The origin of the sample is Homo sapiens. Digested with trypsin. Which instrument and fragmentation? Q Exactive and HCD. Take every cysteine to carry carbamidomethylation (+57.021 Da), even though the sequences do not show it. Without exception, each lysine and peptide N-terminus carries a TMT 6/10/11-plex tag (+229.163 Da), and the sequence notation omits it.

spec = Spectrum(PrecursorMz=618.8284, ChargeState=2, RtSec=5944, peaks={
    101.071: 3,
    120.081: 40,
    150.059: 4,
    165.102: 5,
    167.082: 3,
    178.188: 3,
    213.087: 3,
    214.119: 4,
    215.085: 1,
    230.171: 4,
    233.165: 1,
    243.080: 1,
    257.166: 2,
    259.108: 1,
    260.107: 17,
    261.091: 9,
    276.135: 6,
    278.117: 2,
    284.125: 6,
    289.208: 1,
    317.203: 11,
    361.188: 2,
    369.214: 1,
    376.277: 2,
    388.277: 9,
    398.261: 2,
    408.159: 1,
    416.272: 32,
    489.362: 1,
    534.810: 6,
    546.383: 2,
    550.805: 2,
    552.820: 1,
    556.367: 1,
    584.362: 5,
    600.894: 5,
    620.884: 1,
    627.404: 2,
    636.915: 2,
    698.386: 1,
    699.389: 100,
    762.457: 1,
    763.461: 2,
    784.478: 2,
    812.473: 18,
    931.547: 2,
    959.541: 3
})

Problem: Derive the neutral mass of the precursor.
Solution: In daltons, 1235.642, from (m/z − 1.00728) × 2.

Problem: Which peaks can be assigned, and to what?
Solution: 101.071 immonium Q; 120.081 immonium F; 150.059 y1; 230.171 tag ion; 260.107 y2-H2O; 261.091 y2-NH3; 276.135 internal-FQ; 278.117 y2; 284.125 internal-PAD; 289.208 a1; 317.203 b1; 388.277 a2; 398.261 b2-H2O; 408.159 y3-NH3; 416.272 b2; 556.367 a4; 584.362 b4; 699.389 b5; 784.478 a6; 812.473 b6; 931.547 a7; 959.541 b7

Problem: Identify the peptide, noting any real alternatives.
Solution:
* SVPADIFQM (0.99)

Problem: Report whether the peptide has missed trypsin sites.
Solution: Zero missed sites.

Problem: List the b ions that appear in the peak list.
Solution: b1, b2, b4, b5, b6 and b7.

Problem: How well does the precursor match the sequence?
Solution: Theory gives m/z 618.8284; the error is then 0.0 ppm.

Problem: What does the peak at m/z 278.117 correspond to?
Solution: m/z 278.117 is due to y2, that is, the last 2 residues (QM), charge 1+.